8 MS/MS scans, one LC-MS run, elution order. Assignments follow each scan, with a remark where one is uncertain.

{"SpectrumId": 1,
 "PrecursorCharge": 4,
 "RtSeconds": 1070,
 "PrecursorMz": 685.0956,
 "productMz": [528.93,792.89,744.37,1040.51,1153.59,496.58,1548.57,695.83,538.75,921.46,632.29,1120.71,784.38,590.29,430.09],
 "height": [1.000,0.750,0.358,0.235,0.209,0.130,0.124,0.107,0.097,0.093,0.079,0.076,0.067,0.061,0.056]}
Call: IGTHGTSLESGIPPKADGSEGRPSSSGR (probable, 90%)
Modified residues: none | Share of listed intensity explained: 87% | Bond coverage: 6 of 27
Peaks accounted for: y6 590.29, y14(2+) 695.83, y15(2+) 744.37, y15(3+) 496.58, y16(2+) 792.89, y16(3+) 528.93, y19(2+) 921.46, b11 1040.51, b12 1153.59, y16-NH3(2+) 784.38

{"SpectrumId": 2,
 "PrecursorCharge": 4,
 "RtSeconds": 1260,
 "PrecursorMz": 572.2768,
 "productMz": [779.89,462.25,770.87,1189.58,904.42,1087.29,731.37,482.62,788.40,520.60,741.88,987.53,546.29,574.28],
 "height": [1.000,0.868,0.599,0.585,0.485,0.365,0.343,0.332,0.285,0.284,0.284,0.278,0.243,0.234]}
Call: DQVEAANPGTNVSVSKDHFDR (probable, 90%)
Modified residues: none | Share of listed intensity explained: 52% | Bond coverage: 5 of 20
Peaks accounted for: y4 574.28, y7 904.42, y10 1189.58, y13(2+) 731.37, y14(2+) 779.89, y14-H2O(2+) 770.87

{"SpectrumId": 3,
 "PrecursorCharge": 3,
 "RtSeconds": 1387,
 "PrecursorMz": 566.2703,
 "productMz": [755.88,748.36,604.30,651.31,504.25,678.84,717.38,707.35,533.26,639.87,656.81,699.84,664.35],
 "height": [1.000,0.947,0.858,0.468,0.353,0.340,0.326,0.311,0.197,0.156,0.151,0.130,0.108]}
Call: NSPPHGFNELADEAAK (probable, 90%)
Modified residues: none | Share of listed intensity explained: 61% | Bond coverage: 6 of 15
Peaks accounted for: y6 604.30, y7 717.38, y12(2+) 651.31, y13(2+) 699.84, y14(2+) 748.36, b5 533.26, int. FNEL 504.25

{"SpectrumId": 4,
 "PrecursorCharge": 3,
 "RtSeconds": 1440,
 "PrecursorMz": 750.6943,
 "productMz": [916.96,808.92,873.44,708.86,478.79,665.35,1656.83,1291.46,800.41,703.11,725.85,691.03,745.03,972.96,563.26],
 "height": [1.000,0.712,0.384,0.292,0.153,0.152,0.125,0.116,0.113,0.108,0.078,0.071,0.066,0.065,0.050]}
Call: SDSQSELSSGNSDALAIEQRR (probable, 90%)
Modified residues: none | Share of listed intensity explained: 81% | Bond coverage: 6 of 20
Peaks accounted for: y8(2+) 478.79, y12(2+) 665.35, y13(2+) 708.86, y15(2+) 808.92, y16(2+) 873.44, y17(2+) 916.96, y15-NH3(2+) 800.41

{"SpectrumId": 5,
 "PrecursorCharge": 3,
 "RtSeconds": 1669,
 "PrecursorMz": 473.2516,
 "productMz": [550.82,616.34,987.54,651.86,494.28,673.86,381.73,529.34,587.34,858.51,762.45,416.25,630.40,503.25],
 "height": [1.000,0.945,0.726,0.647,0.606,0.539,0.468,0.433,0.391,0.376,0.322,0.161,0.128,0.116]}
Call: ADMLELDREVVK (secure, 99%)
Modified residues: none | Share of listed intensity explained: 63% | Bond coverage: 6 of 11
Peaks accounted for: y5 630.40, y7 858.51, y8 987.54, y8(2+) 494.28, y9(2+) 550.82, y10(2+) 616.34, y11(2+) 673.86

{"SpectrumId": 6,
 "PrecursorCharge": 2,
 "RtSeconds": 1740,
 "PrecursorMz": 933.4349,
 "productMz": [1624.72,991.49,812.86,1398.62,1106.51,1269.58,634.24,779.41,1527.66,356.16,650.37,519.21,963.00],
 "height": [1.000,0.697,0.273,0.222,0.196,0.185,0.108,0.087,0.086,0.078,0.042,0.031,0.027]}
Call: IQPEEYDPDEYAIQR (secure, 99%)
Modified residues: none | Share of listed intensity explained: 95% | Bond coverage: 7 of 14
Peaks accounted for: y6 779.41, y8 991.49, y9 1106.51, y10 1269.58, y11 1398.62, y12 1527.66, y13 1624.72, y13(2+) 812.86, int. PEEY 519.21, int. PEEYD 634.24

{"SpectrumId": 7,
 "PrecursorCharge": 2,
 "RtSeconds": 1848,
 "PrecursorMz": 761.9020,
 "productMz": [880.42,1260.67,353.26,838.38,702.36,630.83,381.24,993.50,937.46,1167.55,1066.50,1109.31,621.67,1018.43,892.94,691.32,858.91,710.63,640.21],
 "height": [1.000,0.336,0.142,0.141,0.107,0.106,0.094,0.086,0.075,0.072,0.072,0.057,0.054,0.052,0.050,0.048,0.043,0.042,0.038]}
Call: YVPGLIPSTYGAER (uncertain, 60%); or anything else (uncertain, 40%)
Peaks accounted for: y8 880.42, y9 993.50, y12 1260.67, y12(2+) 630.83

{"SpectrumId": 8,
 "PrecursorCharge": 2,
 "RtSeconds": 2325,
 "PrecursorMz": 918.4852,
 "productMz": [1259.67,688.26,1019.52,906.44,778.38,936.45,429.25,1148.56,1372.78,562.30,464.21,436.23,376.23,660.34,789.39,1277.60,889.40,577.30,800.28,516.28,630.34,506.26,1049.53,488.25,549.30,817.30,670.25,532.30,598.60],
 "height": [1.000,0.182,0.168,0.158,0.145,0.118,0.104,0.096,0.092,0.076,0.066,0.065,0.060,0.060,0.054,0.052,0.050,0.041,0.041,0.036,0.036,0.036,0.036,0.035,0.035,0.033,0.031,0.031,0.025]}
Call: AATGYLPLIFEGSSPGAGK (probable, 90%)
Modified residues: none | Share of listed intensity explained: 57% | Bond coverage: 8 of 18
Peaks accounted for: y5 429.25, y6 516.28, y8 660.34, y9 789.39, y10 936.45, y11 1049.53, y13 1259.67, y13(2+) 630.34, y14 1372.78, b5 464.21, b6 577.30, a6 549.30

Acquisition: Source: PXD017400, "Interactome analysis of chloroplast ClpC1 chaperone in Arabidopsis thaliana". The sample was sourced from Arabidopsis thaliana. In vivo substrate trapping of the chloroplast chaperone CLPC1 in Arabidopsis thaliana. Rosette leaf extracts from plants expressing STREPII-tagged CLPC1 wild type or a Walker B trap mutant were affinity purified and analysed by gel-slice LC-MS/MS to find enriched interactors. Experimental condition: material: rosette leaf, StrepTactin affinity eluate. Peptides were produced with trypsin as the protease. For these measurements the instrument was Q Exactive.